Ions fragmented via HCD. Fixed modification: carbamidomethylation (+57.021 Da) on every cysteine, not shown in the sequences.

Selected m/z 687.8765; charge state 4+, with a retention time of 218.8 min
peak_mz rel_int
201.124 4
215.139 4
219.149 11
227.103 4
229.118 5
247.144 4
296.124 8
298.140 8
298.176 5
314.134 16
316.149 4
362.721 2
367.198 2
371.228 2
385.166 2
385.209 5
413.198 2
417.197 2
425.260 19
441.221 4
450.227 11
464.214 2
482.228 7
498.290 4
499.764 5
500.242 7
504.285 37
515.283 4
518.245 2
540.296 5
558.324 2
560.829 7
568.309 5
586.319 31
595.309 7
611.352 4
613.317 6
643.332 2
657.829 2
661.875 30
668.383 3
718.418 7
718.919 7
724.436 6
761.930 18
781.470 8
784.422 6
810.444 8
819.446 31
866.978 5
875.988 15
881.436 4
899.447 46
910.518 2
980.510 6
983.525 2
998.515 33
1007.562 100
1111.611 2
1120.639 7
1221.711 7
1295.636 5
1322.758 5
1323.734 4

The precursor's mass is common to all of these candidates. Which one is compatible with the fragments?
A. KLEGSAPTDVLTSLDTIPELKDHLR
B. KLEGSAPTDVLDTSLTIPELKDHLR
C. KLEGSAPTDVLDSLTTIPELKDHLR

Answer: C

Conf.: 0.99
Assignments: 201.124 = int SL, 215.139 = int LT, 227.103 = int PE, 229.118 = int LD, 296.124 = int PTD-H2O, 298.140 = int TDV-H2O, 314.134 = int PTD, 316.149 = int TDV, 371.228 = b3, 417.197 = int DSLT, 425.260 = y3, 441.221 = b9-H2O++, 450.227 = b9++, 499.764 = b10++, 504.285 = y8++, 515.283 = b5, 540.296 = y4, 558.324 = a6, 560.829 = y9++, 568.309 = b6-H2O, 586.319 = b6, 611.352 = y10++, 661.875 = y11++, 668.383 = y5, 718.418 = y12++, 718.919 = y12++ 13C, 761.930 = y13++, 781.470 = y6, 784.422 = b8, 810.444 = y14-H2O++, 819.446 = y14++, 866.978 = y15-H2O++, 875.988 = y15++, 881.436 = b9-H2O, 899.447 = b9, 910.518 = y7, 980.510 = b10-H2O, 998.515 = b10, 1007.562 = y8, 1111.611 = b11, 1120.639 = y9, 1221.711 = y10, 1295.636 = b13-H2O, 1322.758 = y11